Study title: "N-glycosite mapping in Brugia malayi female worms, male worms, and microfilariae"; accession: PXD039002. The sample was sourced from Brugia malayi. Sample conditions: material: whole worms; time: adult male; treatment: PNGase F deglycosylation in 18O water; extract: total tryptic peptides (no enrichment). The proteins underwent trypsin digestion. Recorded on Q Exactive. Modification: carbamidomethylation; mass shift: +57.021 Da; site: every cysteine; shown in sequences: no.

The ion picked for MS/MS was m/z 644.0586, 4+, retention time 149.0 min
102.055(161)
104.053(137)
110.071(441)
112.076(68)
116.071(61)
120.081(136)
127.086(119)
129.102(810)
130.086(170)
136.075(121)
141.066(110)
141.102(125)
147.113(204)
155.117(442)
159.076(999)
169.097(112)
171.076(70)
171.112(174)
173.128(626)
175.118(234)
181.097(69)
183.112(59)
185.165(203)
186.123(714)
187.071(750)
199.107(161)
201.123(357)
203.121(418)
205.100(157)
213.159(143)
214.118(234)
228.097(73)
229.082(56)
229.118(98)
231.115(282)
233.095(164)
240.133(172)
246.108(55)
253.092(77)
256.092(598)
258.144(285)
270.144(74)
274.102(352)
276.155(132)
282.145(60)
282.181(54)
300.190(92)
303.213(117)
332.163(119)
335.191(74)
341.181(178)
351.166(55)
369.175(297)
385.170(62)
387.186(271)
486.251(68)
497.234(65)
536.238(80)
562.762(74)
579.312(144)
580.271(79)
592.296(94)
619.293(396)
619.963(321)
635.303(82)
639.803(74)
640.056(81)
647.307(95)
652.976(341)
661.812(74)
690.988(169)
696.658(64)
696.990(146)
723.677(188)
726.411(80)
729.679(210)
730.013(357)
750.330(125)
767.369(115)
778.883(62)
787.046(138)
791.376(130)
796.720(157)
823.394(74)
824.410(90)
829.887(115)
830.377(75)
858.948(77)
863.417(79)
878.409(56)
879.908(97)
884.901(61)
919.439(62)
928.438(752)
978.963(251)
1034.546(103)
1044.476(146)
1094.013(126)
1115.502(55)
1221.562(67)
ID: DASIVMTPTGEEKVDHIDVMEEK (confidence 99%)
Mods: none
Chemical formula: C108H177N27O41S2
Theoretical neutral mass: 2572.2037 Da
Matched intensity: 69%
Cleavages seen: 15 of 22
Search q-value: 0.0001
Protein's organism: Brugia malayi
Peaks accounted for: 147.113 (y1) | 276.155 (y2) | 536.238 (y4) | 635.303 (y5) | 750.330 (y6) | 863.417 (y7) | 1115.502 (y9) | 879.908 (y15²⁺) | 928.438 (y16²⁺) | 619.293 (y16³⁺) | 978.963 (y17²⁺) | 652.976 (y17³⁺) | 1044.476 (y18²⁺) | 696.658 (y18³⁺) | 1094.013 (y19²⁺) | 729.679 (y19³⁺) | 767.369 (y20³⁺) | 187.071 (b2) | 274.102 (b3) | 387.186 (b4) | 486.251 (b5) | 723.677 (b20³⁺) | 129.102 (y1-H2O) | 130.086 (y1-NH3) | 258.144 (y2-H2O) | 919.439 (y16-H2O²⁺) | 256.092 (b3-H2O) | 369.175 (b4-H2O) | 159.076 (a2) | 246.108 (a3) | 639.803 (parent-NH3⁴⁺) | 171.112 (int. TP-CO) | 173.128 (int. SI-CO) | 181.097 (int. TP-H2O) | 183.112 (int. SI-H2O) | 185.165 (int. IV-CO) | 199.107 (int. TP) | 201.123 (int. SI) | 203.121 (int. VM-CO) | 205.100 (int. MT-CO) | 213.159 (int. IV) | 229.118 (int. ID) | 231.115 (int. VM) | 233.095 (int. MT) | 253.092 (int. DH) | 282.181 (int. SIV-H2O) | 300.190 (int. SIV) | 332.163 (int. VMT) | 385.170 (int. PTGE) | 102.055 (immonium E) | 104.053 (immonium M) | 110.071 (immonium H) | 640.056 (parent-NH3⁴⁺ isotope) | 696.990 (y18³⁺ isotope) | 730.013 (y19³⁺ isotope)